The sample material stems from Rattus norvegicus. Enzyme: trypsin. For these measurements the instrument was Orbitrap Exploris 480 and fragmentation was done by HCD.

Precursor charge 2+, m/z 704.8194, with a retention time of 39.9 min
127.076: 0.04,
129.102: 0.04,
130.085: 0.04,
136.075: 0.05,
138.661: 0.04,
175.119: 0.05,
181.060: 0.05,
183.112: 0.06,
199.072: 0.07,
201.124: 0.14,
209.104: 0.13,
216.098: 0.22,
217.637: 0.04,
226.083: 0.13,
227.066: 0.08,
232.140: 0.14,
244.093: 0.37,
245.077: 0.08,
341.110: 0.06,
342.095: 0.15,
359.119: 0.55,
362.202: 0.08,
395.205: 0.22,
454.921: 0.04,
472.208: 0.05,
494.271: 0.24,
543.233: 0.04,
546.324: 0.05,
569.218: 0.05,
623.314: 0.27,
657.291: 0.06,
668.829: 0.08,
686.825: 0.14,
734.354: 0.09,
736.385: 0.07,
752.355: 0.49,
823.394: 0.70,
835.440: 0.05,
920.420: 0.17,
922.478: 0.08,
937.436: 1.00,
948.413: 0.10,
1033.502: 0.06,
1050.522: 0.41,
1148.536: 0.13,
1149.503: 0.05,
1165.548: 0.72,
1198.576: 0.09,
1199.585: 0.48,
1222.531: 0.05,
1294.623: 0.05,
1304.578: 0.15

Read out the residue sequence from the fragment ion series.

The precursor ion (m/z 704.8194, charge 2+) has a neutral mass of 1407.624 Da.

y ions in order from the C-terminus, measured from water plus a proton (19.018):
y1 175.119: +156.101 = R
y2 232.140: +57.021 = G
y3 395.205: +163.065 = Y
y4 494.271: +99.066 = V
y5 623.314: +129.043 = E
y6 752.355: +129.041 = E
y7 823.394: +71.039 = A
y8 937.436: +114.042 = N
y9 1050.522: +113.086 = L/I
y10 1165.548: +115.026 = D
Last y ion to MH+: 243.08 = a gap that may be D + Q, or E + N, or G + W (this step gives no order)

Here is the b series, read from the N-terminus and starting from a proton (1.007):
b2 244.093: +243.086 = a gap that may be D + Q, or E + N, or G + W (this step gives no order)
b3 359.119: +115.026 = D
b4 472.208: +113.089 = L/I

Together the steps give [243.086]DLNAEEVYGR, with each open stretch written as its mass. Each L may be isoleucine.

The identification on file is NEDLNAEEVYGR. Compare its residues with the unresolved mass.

- NE: calculated 243.086, observed 243.086
Its calculated mass is 1407.627 Da, and the precursor gives 1407.624.

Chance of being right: 0.99
Matched peaks: y1 at 175.12; y2 at 232.14; y3 at 395.21; y4 at 494.27; y5 at 623.31; y6 at 752.36; y7 at 823.39; y8 at 937.44; y9 at 1050.52; y10 at 1165.55; b2 at 244.09; b3 at 359.12; b4 at 472.21; y9-NH3 at 1033.50; b2-H2O at 226.08; b2-NH3 at 227.07; b3-H2O at 341.11; b3-NH3 at 342.10; b5-NH3 at 569.22; a2 at 216.10; int(ED) at 245.08; immonium Y at 136.08